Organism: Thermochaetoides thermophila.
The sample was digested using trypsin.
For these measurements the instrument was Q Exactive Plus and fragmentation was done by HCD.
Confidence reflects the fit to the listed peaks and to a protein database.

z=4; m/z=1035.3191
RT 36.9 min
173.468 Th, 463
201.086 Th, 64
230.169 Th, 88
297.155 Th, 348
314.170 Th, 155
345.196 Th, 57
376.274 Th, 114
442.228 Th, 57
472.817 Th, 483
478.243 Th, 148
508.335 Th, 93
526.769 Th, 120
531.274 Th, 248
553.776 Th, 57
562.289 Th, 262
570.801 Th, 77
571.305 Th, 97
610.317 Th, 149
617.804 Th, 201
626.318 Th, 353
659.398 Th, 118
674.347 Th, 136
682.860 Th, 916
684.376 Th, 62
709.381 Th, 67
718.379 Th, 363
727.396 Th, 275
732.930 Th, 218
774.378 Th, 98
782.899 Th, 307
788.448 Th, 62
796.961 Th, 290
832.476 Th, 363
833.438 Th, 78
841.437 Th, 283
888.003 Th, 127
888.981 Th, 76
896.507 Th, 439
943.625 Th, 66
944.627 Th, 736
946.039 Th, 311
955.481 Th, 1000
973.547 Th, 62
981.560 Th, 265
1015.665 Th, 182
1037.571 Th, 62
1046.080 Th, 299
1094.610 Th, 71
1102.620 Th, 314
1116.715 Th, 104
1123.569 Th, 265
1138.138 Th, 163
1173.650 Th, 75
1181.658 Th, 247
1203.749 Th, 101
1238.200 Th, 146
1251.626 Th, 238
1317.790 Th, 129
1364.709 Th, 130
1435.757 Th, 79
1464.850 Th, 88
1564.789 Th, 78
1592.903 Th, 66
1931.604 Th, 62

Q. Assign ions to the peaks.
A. 376.274 is y1 +K(+229.16), 944.627 is y5, 472.817 is y5++, 1015.665 is y6 +A, 508.335 is y6++, 1116.715 is y7 +T, 1203.749 is y8 +S, 1317.790 is y9 +N, 659.398 is y9++, 1464.850 is y10 +F, 732.930 is y10++, 1592.903 is y11 +Q, 796.961 is y11++, 832.476 is y12++ +A, 896.507 is y13++ +Q, 946.039 is y14++ +V, 981.560 is y15++ +A, 1046.080 is y16++ +E, 1102.620 is y17++ +L, 1138.138 is y18++ +A, 1181.658 is y19++ +S, 1238.200 is y20++ +L, 345.196 is b1 +(+229.16)-D, 531.274 is b2 +W, 727.396 is b4 +PV, 841.437 is b5 +N, 955.481 is b6 +N, 1123.569 is b8 +PA, 1251.626 is b9 +Q, 1364.709 is b10 +L, 1435.757 is b11 +A, 1564.789 is b12 +E, 788.448 is y11-NH3++, 1037.571 is y16-NH3++, 610.317 is b3-H2O, 709.381 is b4-H2O, 201.086 is internal-AE, 297.155 is internal-PAQ, 314.170 is internal-LAE, 442.228 is internal-QLAE, 230.169 is whole tag

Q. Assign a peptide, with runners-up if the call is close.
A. (+229.16)-DWPVNNPAQLAEVLSALEAVQAQFNSTAPGGK(+229.16)K(+229.16), 99%

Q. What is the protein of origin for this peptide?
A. Catalase-peroxidase (katG, G0SFS6, Chaetomium thermophilum), residues 492 to 524.